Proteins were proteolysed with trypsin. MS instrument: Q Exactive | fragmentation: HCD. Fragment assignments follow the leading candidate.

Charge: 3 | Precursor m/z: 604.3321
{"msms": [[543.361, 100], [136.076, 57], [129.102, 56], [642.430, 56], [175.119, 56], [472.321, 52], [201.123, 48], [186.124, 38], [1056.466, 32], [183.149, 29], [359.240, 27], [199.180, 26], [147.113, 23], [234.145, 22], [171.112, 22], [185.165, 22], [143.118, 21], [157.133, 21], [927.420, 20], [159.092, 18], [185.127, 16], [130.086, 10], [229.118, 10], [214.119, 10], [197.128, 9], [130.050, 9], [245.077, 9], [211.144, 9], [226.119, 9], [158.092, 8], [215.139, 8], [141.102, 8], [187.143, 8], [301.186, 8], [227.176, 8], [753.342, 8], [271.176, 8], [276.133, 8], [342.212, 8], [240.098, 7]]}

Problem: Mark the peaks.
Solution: {"143.118": "int(VA-CO)", "157.133": "int(AI-CO)", "158.092": "y1-NH3+", "171.112": "int(VA)", "175.119": "y1+", "183.149": "a2+", "185.127": "int(AI)", "186.124": "int(VN-CO)", "199.180": "int(II-CO)", "211.144": "b2+", "214.119": "int(VN)", "227.176": "int(II)", "245.077": "int(DE)", "342.212": "y3-NH3+", "359.240": "y3+", "472.321": "y4+", "543.361": "y5+", "642.430": "y6+", "927.420": "b8+", "1056.466": "b9+"}

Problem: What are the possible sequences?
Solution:
- LPIVNDC(+57.02)DELVAIIAR (prob. 99%)

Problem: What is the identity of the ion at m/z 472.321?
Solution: The ion y4+ accounts for m/z 472.321: the last 4 residues (IIAR), charge 1+.